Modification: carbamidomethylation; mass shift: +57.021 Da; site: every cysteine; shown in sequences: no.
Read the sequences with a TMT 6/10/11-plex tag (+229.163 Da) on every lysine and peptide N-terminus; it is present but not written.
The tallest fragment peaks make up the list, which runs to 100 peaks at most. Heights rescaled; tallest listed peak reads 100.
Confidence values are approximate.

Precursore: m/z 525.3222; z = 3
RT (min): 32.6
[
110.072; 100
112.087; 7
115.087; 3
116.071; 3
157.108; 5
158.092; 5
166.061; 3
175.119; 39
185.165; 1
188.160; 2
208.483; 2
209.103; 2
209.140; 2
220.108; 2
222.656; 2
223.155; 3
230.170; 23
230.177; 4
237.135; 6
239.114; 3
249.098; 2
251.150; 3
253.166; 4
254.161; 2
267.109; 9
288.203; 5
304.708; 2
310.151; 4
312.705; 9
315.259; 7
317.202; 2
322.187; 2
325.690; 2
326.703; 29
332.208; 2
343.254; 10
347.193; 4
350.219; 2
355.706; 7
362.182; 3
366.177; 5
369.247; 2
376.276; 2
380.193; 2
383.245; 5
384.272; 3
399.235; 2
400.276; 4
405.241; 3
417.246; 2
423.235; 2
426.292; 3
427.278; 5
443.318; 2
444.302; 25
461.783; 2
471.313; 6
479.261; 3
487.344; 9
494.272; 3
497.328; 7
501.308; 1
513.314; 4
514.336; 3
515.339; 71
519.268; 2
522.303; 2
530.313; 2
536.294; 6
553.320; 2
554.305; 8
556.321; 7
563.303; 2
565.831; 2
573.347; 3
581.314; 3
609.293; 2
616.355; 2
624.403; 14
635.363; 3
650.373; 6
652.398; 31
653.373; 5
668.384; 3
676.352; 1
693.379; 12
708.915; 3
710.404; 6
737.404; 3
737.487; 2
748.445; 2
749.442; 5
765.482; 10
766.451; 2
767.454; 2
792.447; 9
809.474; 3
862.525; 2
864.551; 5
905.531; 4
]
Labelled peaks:
m/z 175.119: y1
m/z 222.656: y3²⁺
m/z 573.347: y4
m/z 710.404: y5
m/z 355.706: y5²⁺
m/z 809.474: y6
m/z 405.241: y6²⁺
m/z 461.783: y7²⁺
m/z 530.313: y8²⁺
m/z 616.355: y10²⁺
m/z 343.254: b1
m/z 444.302: b2
m/z 515.339: b3
m/z 652.398: b4
m/z 326.703: b4²⁺
m/z 765.482: b5
m/z 383.245: b5²⁺
m/z 864.551: b6
m/z 501.308: b7²⁺
m/z 565.831: b8²⁺
m/z 157.108: y1-H2O
m/z 158.092: y1-NH3
m/z 427.278: y3-NH3
m/z 556.321: y4-NH3
m/z 693.379: y5-NH3
m/z 347.193: y5-NH3²⁺
m/z 792.447: y6-NH3
m/z 905.531: y7-NH3
m/z 426.292: b2-H2O
m/z 497.328: b3-H2O
m/z 315.259: a1
m/z 487.344: a3
m/z 624.403: a4
m/z 737.487: a5
m/z 209.103: internal AH
m/z 209.140: internal VH-CO
m/z 223.155: internal HL-CO
m/z 237.135: internal VH
m/z 239.114: internal HE-CO
m/z 249.098: internal HE-H2O
m/z 251.150: internal HL
m/z 267.109: internal HE
m/z 310.151: internal TAH
m/z 322.187: internal AHL
m/z 350.219: internal HLV
m/z 362.182: internal HEL-H2O
m/z 366.177: internal VHE
m/z 380.193: internal HEL
m/z 399.235: internal ELR
m/z 423.235: internal TAHL
m/z 479.261: internal LVHE
m/z 536.294: internal HELR
m/z 110.072: imm(H)
m/z 112.087: imm(R-NH3)
m/z 230.170: cleaved tag
Call: ITAHLVHELRR 0.99
Molecular formula: C67[13C]4H121N22[15N]O17 | Calculated mass: 1572.9415 Da | Precursor mass error: +2.1 ppm | Share of listed intensity explained: 80% | Backbone bonds with an ion: 9 of 10 | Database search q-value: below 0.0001 | Precursor neutral mass: 1572.945 Da | Order taken from the database: L9-R10

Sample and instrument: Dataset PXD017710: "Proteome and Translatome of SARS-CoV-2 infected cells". Material from Homo sapiens was analysed. The proteins were cleaved with trypsin. How were the spectra acquired? On Q Exactive HF, using HCD.